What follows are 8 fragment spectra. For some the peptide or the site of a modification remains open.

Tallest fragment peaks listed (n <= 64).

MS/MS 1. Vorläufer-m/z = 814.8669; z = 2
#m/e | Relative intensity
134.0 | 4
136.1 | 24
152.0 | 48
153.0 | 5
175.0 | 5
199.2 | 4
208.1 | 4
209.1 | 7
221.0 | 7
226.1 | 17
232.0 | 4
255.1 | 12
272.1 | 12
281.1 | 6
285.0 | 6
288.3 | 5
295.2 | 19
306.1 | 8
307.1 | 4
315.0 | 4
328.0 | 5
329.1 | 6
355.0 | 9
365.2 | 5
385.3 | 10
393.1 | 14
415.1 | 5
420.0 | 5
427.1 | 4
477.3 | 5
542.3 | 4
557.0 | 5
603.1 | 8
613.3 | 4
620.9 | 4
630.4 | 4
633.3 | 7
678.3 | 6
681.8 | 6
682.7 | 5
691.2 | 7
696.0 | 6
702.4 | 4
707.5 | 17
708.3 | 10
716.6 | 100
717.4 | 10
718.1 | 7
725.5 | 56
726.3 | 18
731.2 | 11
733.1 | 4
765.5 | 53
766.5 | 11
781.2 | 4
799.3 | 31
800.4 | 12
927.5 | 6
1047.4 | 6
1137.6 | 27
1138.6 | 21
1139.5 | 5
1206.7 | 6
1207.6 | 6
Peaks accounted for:
y1 +R: 175.0
y2 +P: 272.1
y3 +I: 385.3
y6 +TSE: 702.4
y7 +P: 799.3
y8 +Q: 927.5
y10 +PL: 1137.6
y2-NH3: 255.1
y11-H3PO4: 1206.7
y12-H3PO4^2: 681.8
b2-H3PO4: 226.1
b2-H2O: 306.1
b3-H3PO4: 393.1
b5-H3PO4: 603.1
b6-H3PO4: 731.2
b12-H3PO4^2: 678.3
prec-H3PO4^2: 765.5
y7 13C: 800.4
y10 13C: 1138.6
y11-H3PO4 13C: 1207.6
Matches:
- S[Phospho]RS[Phospho]PLQPTSEIPR picked at isotope +1 (confident)

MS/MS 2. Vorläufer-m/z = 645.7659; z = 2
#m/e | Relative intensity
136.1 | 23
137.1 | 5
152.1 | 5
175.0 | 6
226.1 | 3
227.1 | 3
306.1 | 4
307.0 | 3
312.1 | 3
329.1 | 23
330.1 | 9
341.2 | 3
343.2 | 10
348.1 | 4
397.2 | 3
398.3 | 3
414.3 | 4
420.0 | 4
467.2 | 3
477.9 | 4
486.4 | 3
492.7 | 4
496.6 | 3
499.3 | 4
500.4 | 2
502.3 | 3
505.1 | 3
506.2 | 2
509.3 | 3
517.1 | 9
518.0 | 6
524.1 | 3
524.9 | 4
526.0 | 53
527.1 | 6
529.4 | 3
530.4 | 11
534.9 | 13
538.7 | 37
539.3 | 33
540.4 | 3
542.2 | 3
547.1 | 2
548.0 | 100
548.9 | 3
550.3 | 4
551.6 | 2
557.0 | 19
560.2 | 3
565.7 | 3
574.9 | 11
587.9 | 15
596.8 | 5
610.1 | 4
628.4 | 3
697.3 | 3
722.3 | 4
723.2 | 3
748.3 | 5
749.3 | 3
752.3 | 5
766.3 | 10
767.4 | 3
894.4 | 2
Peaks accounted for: none
Matches: unidentified

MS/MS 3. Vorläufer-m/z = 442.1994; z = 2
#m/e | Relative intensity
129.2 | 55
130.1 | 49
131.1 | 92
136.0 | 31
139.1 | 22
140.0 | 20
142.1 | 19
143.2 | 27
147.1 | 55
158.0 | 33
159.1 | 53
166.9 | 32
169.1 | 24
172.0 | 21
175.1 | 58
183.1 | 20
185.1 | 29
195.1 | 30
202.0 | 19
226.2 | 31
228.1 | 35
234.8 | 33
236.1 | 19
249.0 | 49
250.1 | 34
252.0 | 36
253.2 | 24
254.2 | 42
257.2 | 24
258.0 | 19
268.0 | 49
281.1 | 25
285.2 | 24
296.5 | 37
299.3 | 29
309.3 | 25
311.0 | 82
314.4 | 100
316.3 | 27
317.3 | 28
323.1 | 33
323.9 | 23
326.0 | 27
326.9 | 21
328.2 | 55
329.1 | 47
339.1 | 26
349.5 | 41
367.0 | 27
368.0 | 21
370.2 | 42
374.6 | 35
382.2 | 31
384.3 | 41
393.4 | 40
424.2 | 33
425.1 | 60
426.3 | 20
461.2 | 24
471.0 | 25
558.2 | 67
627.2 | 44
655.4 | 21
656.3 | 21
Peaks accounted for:
y1 +K: 147.1
y4 +SNI: 461.2
y5 +P: 558.2
b2 +SA: 159.1
b3 +S[Phospho]: 326.0
b3-H3PO4: 228.1
a2: 131.1
prec-H3PO4^2: 393.4
Matches:
- SAS[Phospho]PSNIK (fairly confident)
- S[Phospho]ASPSNIK (doubtful)
Too few site-determining ions to place the modification firmly.

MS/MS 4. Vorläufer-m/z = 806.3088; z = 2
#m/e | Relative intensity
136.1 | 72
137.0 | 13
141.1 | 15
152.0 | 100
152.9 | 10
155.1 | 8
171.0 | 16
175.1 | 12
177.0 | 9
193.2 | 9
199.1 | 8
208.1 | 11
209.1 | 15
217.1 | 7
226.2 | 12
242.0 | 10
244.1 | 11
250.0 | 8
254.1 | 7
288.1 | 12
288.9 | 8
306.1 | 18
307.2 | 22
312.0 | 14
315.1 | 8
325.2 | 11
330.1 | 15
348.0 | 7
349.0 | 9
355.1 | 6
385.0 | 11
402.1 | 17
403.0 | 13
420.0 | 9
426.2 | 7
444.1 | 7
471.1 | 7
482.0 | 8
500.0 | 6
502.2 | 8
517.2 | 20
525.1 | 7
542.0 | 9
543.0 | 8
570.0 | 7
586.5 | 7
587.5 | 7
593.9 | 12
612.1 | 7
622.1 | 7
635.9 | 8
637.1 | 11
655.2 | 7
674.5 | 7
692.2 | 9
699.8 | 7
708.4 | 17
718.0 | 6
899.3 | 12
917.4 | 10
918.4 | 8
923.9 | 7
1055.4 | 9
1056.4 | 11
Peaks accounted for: none
Matches: none found

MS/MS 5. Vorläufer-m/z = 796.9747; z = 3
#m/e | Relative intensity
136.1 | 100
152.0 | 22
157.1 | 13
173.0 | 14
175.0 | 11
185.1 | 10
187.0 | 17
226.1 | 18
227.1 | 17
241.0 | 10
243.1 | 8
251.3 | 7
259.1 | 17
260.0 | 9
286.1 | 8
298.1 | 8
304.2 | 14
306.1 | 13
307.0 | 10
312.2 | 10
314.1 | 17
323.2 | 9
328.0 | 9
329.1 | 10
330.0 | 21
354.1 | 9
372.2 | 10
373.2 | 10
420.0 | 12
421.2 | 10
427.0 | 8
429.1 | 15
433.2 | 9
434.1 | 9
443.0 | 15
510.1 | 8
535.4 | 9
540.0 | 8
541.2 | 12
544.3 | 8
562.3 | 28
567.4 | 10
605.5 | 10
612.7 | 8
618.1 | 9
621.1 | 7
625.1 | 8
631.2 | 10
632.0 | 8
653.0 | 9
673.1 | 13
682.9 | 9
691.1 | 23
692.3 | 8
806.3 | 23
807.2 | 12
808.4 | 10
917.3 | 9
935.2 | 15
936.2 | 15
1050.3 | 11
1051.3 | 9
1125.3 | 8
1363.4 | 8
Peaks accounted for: none
Matches: unknown

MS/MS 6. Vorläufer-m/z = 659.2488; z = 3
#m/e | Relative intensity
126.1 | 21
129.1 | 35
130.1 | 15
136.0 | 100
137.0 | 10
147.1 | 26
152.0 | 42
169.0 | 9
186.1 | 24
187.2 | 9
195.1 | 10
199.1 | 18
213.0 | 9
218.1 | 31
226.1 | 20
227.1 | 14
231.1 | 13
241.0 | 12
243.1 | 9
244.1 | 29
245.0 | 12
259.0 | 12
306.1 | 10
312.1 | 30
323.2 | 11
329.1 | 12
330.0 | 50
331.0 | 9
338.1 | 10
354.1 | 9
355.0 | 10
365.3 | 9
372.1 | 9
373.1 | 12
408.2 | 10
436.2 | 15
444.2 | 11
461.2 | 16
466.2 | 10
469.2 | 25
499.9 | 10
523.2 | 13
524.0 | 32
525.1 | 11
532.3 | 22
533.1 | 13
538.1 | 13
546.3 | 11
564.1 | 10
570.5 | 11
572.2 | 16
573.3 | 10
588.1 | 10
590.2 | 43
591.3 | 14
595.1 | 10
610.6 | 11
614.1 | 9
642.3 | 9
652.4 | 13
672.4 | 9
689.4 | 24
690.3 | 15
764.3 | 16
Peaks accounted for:
y1 +K: 147.1
y2 +A: 218.1
y4 +NE: 461.2
y5 +E: 590.2
y6 +V: 689.4
b2 +GQ: 186.1
b4 +LH: 436.2
y1-H2O: 129.1
y3-H2O: 329.1
y5-H2O: 572.2
b2-NH3: 169.0
b8-H3PO4: 764.3
b11-H3PO4^2: 595.1
y4-NH3 or y8-H3PO4^2: 444.2
y5 13C: 591.3
Matches:
- GQLHGS[Phospho]SDES[Phospho]EVENEAK (tentative)
- GQLHGSS[Phospho]DES[Phospho]EVENEAK (doubtful)
- GQLHGS[Phospho]S[Phospho]DESEVENEAK (doubtful)
Too few site-determining ions to place the modification firmly.

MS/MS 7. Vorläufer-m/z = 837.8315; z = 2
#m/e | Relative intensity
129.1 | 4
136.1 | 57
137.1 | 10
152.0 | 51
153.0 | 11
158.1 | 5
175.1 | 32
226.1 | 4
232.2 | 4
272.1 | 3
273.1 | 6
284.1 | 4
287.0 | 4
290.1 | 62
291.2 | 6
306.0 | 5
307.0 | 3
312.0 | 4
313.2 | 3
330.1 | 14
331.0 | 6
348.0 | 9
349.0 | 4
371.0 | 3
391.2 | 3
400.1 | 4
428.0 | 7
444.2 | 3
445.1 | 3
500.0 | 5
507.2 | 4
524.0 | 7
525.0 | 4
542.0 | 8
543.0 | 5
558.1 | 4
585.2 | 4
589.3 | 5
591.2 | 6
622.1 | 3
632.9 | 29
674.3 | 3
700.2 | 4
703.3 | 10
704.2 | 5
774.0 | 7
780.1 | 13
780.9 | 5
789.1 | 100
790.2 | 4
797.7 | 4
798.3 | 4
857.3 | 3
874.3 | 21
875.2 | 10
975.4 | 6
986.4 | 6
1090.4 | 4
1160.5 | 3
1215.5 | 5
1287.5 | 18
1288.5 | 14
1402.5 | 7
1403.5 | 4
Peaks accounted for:
y1 +R: 175.1
y2 +D: 290.1
y4 +WD: 591.2
y7 +PGE: 874.3
y9^2 +FR: 589.3
y12^2 +SDS[Phospho]: 774.0
b2 +AG: 129.1
y1-NH3: 158.1
y2-H2O: 272.1
y2-NH3: 273.1
y9-NH3: 1160.5
b5-H3PO4: 400.1
b10-H3PO4: 986.4
b12-H3PO4: 1287.5
b13-H3PO4: 1402.5
b7-H3PO4 or y5-NH3: 703.3
prec-H3PO4^2: 789.1
y7 13C: 875.2
b12-H3PO4 13C: 1288.5
b13-H3PO4 13C: 1403.5
Matches:
- AGSDS[Phospho]FRPGEWDDR (leaning)
- AGS[Phospho]DSFRPGEWDDR (doubtful)
Too few site-determining ions to place the modification firmly.

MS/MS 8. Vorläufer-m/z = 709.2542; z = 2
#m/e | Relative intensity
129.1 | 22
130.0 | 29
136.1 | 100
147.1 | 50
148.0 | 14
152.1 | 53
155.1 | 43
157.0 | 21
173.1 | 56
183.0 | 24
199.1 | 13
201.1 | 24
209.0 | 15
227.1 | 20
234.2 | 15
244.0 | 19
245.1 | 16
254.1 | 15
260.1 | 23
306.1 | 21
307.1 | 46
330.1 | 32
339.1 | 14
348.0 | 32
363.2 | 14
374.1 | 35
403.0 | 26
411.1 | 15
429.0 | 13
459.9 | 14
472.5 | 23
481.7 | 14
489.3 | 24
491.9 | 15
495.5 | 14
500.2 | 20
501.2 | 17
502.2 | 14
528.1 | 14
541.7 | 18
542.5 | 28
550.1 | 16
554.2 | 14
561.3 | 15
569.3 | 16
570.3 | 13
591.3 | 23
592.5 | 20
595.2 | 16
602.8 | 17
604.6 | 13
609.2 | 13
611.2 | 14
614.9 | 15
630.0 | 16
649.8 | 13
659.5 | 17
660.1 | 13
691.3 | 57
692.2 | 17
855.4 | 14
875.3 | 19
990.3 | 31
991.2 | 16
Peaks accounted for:
y1 +K: 147.1
y2 +I: 260.1
y3 +N: 374.1
y4 +D: 489.3
y6 +SD: 691.3
y10^2: 609.2
b2 +EA: 201.1
b3 +E: 330.1
y1-H2O: 129.1
y1-NH3: 130.0
y8-H3PO4: 875.3
y9-H3PO4: 990.3
b2-H2O: 183.0
a2: 173.1
y6 13C: 692.2
y9-H3PO4 13C: 991.2
Matches:
- EAEDS[Phospho]DSDDNIK (fairly confident)

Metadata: Taxonomy: Mus musculus. The study asks how the cytoskeletal protein betaIV-spectrin regulates sprouting angiogenesis and VEGF receptor 2 signaling. Proteomes and phosphoproteomes of control and betaIV-spectrin knockdown (shRNA) mouse embryonic endothelial cells were compared by label-free LC-MS/MS. Spectrometer: Orbitrap Fusion Lumos. Fragment m/z values are accurate only to about 0.5.